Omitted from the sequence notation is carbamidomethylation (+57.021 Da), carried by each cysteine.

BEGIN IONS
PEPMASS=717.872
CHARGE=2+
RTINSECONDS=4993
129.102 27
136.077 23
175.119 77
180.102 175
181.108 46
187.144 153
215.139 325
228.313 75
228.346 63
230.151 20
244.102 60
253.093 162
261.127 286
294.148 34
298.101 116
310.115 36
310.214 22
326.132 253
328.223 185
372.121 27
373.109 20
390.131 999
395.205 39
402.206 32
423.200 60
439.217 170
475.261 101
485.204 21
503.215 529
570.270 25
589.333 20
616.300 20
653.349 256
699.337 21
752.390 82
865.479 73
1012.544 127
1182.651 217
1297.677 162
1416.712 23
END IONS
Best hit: HDGLFLYSVLDR
Certainty: 99%
Chemical formula: C66H99N17O19
Calculated monoisotopic mass: 1433.7303 Da
Matched intensity: 21%
Backbone bonds with an ion: 8 of 11
Protein's organism: Kingella kingae
Neutral mass: 1433.729 Da
Stretches of unproven order: S8-D11
Fragment ions: 136.077 imm(Y); 175.119 y(1); 253.093 b(2); 310.115 b(3); 395.205 a(4); 423.200 b(4); 570.270 b(5); 589.333 y(5); 752.390 y(6); 865.479 y(7); 1012.544 y(8); 1182.651 y(10); 1297.677 y(11)

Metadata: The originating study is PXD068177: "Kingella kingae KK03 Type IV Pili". In terms of species, the sample is from Kingella kingae PYKK081. Proteomic identification of proteins in purified type IV pili from wild-type Kingella kingae strain KK03, used to find the minor pilins that make up the pilus. A single pilus preparation was analysed; the rest of the study used genetics, adherence, motility and transformation assays. Pili sheared from plate-grown bacteria, ultracentrifuged and ammonium sulfate precipitated; PreOmics iST in-solution LysC/trypsin digestion; nano UPLC on Orbitrap Exploris 480, data-dependent acquisition; MaxQuant search. The sample: strain: KK03; genotype: wild type; material: purified type IV pili; medium: chocolate agar. Digestion of the proteins employed trypsin. The instrument was Orbitrap Exploris 480.